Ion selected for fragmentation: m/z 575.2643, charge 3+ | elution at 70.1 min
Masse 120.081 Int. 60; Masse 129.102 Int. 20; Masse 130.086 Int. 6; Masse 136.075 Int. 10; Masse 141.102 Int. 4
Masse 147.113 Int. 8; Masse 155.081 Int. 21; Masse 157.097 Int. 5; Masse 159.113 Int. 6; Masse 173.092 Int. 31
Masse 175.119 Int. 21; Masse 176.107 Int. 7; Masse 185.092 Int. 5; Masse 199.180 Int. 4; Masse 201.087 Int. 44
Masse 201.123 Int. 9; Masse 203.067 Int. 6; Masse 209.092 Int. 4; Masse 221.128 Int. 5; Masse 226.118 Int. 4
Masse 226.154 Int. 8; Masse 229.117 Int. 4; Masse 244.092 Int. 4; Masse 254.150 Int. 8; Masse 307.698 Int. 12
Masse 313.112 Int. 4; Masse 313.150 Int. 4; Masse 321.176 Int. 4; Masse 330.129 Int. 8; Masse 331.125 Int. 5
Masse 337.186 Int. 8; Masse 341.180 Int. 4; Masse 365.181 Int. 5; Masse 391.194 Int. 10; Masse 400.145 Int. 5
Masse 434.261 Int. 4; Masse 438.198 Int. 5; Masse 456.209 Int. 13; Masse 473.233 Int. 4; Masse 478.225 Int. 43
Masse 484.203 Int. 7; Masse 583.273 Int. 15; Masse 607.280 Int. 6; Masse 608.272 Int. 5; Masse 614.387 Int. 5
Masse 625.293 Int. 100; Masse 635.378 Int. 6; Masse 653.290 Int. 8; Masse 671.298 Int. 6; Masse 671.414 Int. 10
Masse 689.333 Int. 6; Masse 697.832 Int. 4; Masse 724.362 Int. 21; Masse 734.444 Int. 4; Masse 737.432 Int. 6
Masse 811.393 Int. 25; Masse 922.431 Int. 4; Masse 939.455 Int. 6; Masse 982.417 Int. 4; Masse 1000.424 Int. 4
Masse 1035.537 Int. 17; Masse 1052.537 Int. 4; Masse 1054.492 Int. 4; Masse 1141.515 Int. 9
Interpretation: AEEPGVSDQSVFSSER
How sure: firm, 99%
Lower-ranked matches: none in contention
Elemental formula: C71H110N20O30
Monoisotopic mass: 1722.7697 Da
Precursor mass error: +0.8 ppm
Intensity explained: 72%
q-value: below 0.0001
Taxon: Mus musculus
Residues the ladder does not order: A1-E2, P4-G5, S7-D8, S14-E15
Marked peaks:
Masse 120.081 Int. 60 F immonium; Masse 129.102 Int. 20 int. GV-28; Masse 130.086 Int. 6 unassigned; Masse 136.075 Int. 10 unassigned; Masse 141.102 Int. 4 unassigned
Masse 147.113 Int. 8 unassigned; Masse 155.081 Int. 21 int. PG; Masse 157.097 Int. 5 int. GV; Masse 159.113 Int. 6 unassigned; Masse 173.092 Int. 31 a2
Masse 175.119 Int. 21 y1; Masse 176.107 Int. 7 unassigned; Masse 185.092 Int. 5 unassigned; Masse 199.180 Int. 4 unassigned; Masse 201.087 Int. 44 b2
Masse 201.123 Int. 9 unassigned; Masse 203.067 Int. 6 int. SD; Masse 209.092 Int. 4 unassigned; Masse 221.128 Int. 5 unassigned; Masse 226.118 Int. 4 unassigned
Masse 226.154 Int. 8 unassigned; Masse 229.117 Int. 4 unassigned; Masse 244.092 Int. 4 int. DQ; Masse 254.150 Int. 8 int. PGV; Masse 307.698 Int. 12 unassigned
Masse 313.112 Int. 4 int. SDQ-18; Masse 313.150 Int. 4 y5^2; Masse 321.176 Int. 4 unassigned; Masse 330.129 Int. 8 b3; Masse 331.125 Int. 5 int. SDQ
Masse 337.186 Int. 8 unassigned; Masse 341.180 Int. 4 int. PGVS; Masse 365.181 Int. 5 unassigned; Masse 391.194 Int. 10 y3; Masse 400.145 Int. 5 unassigned
Masse 434.261 Int. 4 unassigned; Masse 438.198 Int. 5 unassigned; Masse 456.209 Int. 13 a5; Masse 473.233 Int. 4 unassigned; Masse 478.225 Int. 43 y4
Masse 484.203 Int. 7 b5; Masse 583.273 Int. 15 b6; Masse 607.280 Int. 6 y5-18; Masse 608.272 Int. 5 y5-17; Masse 614.387 Int. 5 unassigned
Masse 625.293 Int. 100 y5; Masse 635.378 Int. 6 unassigned; Masse 653.290 Int. 8 unassigned; Masse 671.298 Int. 6 unassigned; Masse 671.414 Int. 10 unassigned
Masse 689.333 Int. 6 unassigned; Masse 697.832 Int. 4 y13^2; Masse 724.362 Int. 21 y6; Masse 734.444 Int. 4 unassigned; Masse 737.432 Int. 6 unassigned
Masse 811.393 Int. 25 y7; Masse 922.431 Int. 4 y8-17; Masse 939.455 Int. 6 y8; Masse 982.417 Int. 4 b10-18; Masse 1000.424 Int. 4 b10
Masse 1035.537 Int. 17 unassigned; Masse 1052.537 Int. 4 unassigned; Masse 1054.492 Int. 4 unassigned; Masse 1141.515 Int. 9 y10

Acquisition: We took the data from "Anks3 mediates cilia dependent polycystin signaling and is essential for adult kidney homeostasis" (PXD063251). Biological source: Mus musculus. Sample details: strain: Pkd1 flox/flox; Pax8rtTA; TetOCre; material: primary kidney cell culture; extract: anti-Anks3 immunoprecipitate, 75 kDa gel band. enzyme=trypsin. The experiment used Q Exactive Plus as its mass spectrometer.